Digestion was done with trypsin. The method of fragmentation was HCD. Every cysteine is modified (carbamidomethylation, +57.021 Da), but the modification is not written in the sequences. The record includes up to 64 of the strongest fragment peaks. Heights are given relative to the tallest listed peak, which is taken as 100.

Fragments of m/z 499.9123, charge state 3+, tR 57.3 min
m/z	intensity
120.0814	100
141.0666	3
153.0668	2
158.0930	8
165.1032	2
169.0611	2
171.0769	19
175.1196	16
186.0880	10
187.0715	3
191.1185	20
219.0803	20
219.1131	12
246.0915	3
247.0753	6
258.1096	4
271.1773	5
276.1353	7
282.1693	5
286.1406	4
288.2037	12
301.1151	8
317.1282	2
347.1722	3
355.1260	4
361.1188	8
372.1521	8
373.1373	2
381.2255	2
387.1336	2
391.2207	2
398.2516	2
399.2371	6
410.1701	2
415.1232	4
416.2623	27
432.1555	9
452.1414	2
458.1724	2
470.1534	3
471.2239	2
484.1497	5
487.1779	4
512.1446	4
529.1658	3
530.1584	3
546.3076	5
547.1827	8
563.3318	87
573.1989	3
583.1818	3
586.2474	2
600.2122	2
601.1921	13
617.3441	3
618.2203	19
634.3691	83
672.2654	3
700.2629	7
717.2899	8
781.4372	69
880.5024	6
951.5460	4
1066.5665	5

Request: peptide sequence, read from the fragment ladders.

With a charge of 3+, the precursor at m/z 499.9123 amounts to 1496.715 Da as a neutral molecule.

The y series is read from the C-terminus and starts from water plus a proton (19.018):
y1 175.1196: +156.1018 = R
y2 288.2037: +113.0841 = L/I
y3 416.2623: +128.0586 = Q
y4 563.3318: +147.0695 = F
y5 634.3691: +71.0373 = A
y6 781.4372: +147.0681 = F
y7 880.5024: +99.0652 = V
y8 951.5460: +71.0436 = A
y9 1066.5665: +115.0205 = D
Intact peptide (MH+) less the final y ion: 431.16 = a gap (residues unknown)

Take a proton (1.007) as the start and read the b series from the N-terminus:
b2 247.0753: +246.0680 = a gap (could be D + M, in either order)
b3 361.1188: +114.0435 = N
b4 432.1555: +71.0367 = A
b5 547.1827: +115.0272 = D
b6 618.2203: +71.0376 = A
b7 717.2899: +99.0696 = V

That gives [246.0680]NADAVFAFQLR; these steps do not settle the rest. I and L are not distinguished.

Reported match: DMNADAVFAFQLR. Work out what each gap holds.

- DM: calculated 246.067, observed 246.0680
Whole peptide: calculated 1496.708 Da, measured 1496.715.

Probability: 0.99
Fragment annotation: 120.0814 -> Imm-F | 158.0930 -> y1-17 | 175.1196 -> y1 | 186.0880 -> int NA | 187.0715 -> int AD | 191.1185 -> int FA-28 | 219.0803 -> a2 | 219.1131 -> int FA | 246.0915 -> int MN | 247.0753 -> b2 | 258.1096 -> int ADA | 271.1773 -> y2-17 | 276.1353 -> int FQ | 282.1693 -> y4^2+ | 286.1406 -> int DAV | 288.2037 -> y2 | 301.1151 -> int NAD | 317.1282 -> int MNA | 347.1722 -> int AFQ | 361.1188 -> b3 | 372.1521 -> int NADA | 391.2207 -> y6^2+ | 398.2516 -> y3-18 | 399.2371 -> y3-17 | 416.2623 -> y3 | 432.1555 -> b4 | 530.1584 -> b5-17 | 546.3076 -> y4-17 | 547.1827 -> b5 | 563.3318 -> y4 | 600.2122 -> b6-18 | 601.1921 -> b6-17 | 617.3441 -> y5-17 | 618.2203 -> b6 | 634.3691 -> y5 | 700.2629 -> b7-17 | 717.2899 -> b7 | 781.4372 -> y6 | 880.5024 -> y7 | 951.5460 -> y8 | 1066.5665 -> y9